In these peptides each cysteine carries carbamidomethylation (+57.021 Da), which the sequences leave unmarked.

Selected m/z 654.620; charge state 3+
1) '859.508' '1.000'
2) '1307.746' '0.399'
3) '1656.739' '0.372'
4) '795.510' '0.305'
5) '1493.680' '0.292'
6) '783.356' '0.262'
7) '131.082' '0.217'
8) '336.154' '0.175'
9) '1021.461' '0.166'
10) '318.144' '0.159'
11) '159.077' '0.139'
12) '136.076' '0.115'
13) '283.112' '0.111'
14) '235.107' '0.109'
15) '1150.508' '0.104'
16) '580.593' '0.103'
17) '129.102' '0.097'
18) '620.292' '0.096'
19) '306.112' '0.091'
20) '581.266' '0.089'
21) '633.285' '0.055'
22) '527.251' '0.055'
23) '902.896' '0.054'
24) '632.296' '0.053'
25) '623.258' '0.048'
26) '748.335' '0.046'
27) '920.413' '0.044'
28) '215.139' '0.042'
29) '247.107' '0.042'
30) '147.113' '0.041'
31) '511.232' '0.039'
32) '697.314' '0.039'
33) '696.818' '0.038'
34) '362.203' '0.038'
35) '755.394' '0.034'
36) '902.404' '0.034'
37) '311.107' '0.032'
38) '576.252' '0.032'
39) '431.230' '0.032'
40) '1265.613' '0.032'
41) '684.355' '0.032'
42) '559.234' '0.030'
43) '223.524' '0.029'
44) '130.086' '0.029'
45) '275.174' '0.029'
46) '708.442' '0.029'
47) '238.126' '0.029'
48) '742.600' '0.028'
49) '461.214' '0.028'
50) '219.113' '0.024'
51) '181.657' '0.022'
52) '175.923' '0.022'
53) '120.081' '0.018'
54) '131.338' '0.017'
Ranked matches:
1. SAM(+15.99)YTELETHYEESQK: almost certain
Modified residues: oxidation on M3 | Elemental formula: C83H124N20O33S | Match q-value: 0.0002 | Protein match: Protein lava lamp-like (LOC113508037, A0A7E5X0V2) | Location: 1301-1316 | Species: Trichoplusia ni | Neutral mass: 1960.838 Da | Stretches of unproven order: S1-A2
Labelled peaks: y13 at 1656.739, y12 at 1493.680, y6 at 783.356, a2 at 131.082, y8 at 1021.461, b2 at 159.077, imm. Y at 136.076, y9 at 1150.508, y1-H2O at 129.102, y5 at 620.292, b3 at 306.112, parent-CH4SO^3 at 633.285, y10^2 at 632.296, y7 at 920.413, y1 at 147.113, y8^2 at 511.232, y11^2 13C at 697.314, y11^2 at 696.818, y3 at 362.203, y14^2 at 902.404, y1-NH3 at 130.086, y2 at 275.174

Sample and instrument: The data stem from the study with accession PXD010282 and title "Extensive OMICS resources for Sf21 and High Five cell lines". The study covers Spodoptera frugiperda and Trichoplusia ni. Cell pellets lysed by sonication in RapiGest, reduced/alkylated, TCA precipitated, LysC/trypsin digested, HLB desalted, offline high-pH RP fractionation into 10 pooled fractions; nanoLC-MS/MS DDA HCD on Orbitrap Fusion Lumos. Sample conditions: strain: High Five; material: cells; extract: tryptic peptides, high pH reversed-phase prefractionated; method: MaxQuant Andromeda peak list, HCD FTMS. The proteins underwent trypsin digestion. Note that fragments of known charge are reported as if singly charged.